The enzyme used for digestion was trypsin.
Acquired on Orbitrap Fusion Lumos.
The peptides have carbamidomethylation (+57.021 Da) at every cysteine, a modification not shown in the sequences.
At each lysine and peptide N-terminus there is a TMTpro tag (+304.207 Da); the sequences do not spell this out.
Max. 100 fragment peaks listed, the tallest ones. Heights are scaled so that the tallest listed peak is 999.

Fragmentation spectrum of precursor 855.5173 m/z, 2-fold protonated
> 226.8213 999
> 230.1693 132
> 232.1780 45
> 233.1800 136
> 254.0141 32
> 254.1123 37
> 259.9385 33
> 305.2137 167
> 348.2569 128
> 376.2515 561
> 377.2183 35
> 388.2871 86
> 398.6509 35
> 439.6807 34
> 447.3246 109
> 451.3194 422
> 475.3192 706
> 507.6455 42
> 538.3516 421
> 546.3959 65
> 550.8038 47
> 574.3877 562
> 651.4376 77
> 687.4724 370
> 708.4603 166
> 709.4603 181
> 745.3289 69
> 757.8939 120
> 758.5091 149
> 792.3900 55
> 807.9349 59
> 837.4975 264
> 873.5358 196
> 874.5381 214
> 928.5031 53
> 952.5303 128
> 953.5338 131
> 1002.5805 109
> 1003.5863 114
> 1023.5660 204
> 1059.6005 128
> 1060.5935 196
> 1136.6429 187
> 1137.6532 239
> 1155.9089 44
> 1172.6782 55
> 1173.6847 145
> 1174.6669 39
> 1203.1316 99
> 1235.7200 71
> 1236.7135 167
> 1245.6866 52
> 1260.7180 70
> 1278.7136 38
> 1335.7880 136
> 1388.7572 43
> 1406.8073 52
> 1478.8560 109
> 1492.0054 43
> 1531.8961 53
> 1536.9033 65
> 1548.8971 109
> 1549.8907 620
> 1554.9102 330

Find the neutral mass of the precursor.
Evaluating 2 × (m/z − 1.00728) gives 1709.020 Da.

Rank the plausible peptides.
AVVLADEGISK (very high)

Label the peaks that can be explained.
305.2137 tag ion; 348.2569 a1+; 376.2515 b1+; 447.3246 a2+; 451.3194 y1+; 475.3192 b2+; 538.3516 y2+; 546.3959 a3+; 574.3877 b3+; 651.4376 y3+; 687.4724 b4+; 708.4603 y4+; 758.5091 b5+; 837.4975 y5+; 873.5358 b6+; 874.5381 b6+ 13C; 952.5303 y6+; 953.5338 y6+ 13C; 1002.5805 b7+; 1003.5863 b7+ 13C; 1023.5660 y7+; 1059.6005 b8+; 1136.6429 y8+; 1137.6532 y8+ 13C; 1172.6782 b9+; 1235.7200 y9+

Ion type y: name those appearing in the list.
y1, y2, y3, y4, y5, y6, y7, y8 and y9.

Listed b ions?
b1, b2, b3, b4, b5, b6, b7, b8 and b9.

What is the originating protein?
TPM domain-containing protein (Bd1209, Q6MNN5), residues 144 to 154.

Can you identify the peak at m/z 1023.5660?
m/z: 1023.5660 | Ion: y7+ | Description: the last 7 residues (ADEGISK), charge 1+